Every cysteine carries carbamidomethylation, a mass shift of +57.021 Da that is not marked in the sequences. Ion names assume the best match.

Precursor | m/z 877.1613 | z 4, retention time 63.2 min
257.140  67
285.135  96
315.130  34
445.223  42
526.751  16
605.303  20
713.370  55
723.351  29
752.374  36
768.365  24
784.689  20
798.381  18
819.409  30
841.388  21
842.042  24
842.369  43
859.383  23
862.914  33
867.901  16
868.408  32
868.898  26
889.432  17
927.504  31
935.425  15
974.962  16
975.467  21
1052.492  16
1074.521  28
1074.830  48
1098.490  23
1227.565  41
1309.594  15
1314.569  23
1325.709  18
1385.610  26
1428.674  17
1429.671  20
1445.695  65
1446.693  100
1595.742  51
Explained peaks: 935.43 y8, 1098.49 y9 +Y, 1314.57 y11 +TD, 1385.61 y12 +A, 1595.74 y14 +PL, 798.38 y14^2+, 1227.57 y23^2+, 975.47 y27^3+, 285.14 b2 +HF, 752.37 b7, 889.43 b8 +H, 445.22 b8^2+, 1052.49 b9 +Y, 526.75 b9^2+, 1428.67 b27^2+, 257.14 a2, 605.30 int(PEAGIH)
Best hit: HFPEAGIHYPDSTTGDGKPLATDYNGNCSLE[Methyl]K
Reliability: doubtful

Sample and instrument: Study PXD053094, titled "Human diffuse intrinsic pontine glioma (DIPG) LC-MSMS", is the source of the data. Source species: Homo sapiens. Recorded for this sample: material: anti-Flag immunoprecipitate from whole-cell lysate; extract: Flag affinity pull-down, SDS-PAGE gel bands. Digestion was done with trypsin. The peptide ions were fragmented by HCD; the mass spectrometer was Q Exactive HF.